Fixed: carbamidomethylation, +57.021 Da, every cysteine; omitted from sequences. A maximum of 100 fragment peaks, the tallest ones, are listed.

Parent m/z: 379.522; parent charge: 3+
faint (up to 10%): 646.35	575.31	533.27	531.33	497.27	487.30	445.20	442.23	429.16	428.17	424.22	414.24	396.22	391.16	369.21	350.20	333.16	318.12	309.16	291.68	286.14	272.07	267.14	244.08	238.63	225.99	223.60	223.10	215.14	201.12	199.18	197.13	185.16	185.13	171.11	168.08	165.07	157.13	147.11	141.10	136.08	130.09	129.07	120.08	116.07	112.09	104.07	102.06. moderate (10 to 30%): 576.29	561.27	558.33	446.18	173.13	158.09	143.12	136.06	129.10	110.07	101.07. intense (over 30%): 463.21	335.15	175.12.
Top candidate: M[Oxidation]KDLGIQCR, good, 95%
Modified residues: oxidation on M1; Formula: C45H81N15O15S2; Theoretical neutral mass: 1135.5478 Da; Share of listed intensity explained: 58%; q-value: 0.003
Peaks accounted for: 175.12 y1, 335.15 y2, 168.08 y2(2+), 463.21 y3, 576.29 y4, 391.16 b3, 561.27 b5, 158.09 y1-17, 318.12 y2-17, 445.20 y3-18, 446.18 y3-17, 223.60 y3-17(2+), 497.27 b5-64, 533.27 a5, 143.12 LG-28 internal, 171.11 LG internal, 286.14 DLG internal, 414.24 KDLG internal, 101.07 imm Q, 112.09 imm R-17

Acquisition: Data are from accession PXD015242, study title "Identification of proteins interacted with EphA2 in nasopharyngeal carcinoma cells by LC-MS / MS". Derived from Homo sapiens. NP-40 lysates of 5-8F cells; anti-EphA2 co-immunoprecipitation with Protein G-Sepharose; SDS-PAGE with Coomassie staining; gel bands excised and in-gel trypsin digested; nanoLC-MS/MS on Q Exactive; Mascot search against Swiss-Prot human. Recorded for this sample: strain: 5-8F nasopharyngeal carcinoma cell line; material: cell lysate; health: nasopharyngeal carcinoma; extract: anti-EphA2 co-immunoprecipitate, SDS-PAGE in-gel tryptic digest. Proteolysis: trypsin. Acquisition details: instrument Q Exactive, fragmentation HCD.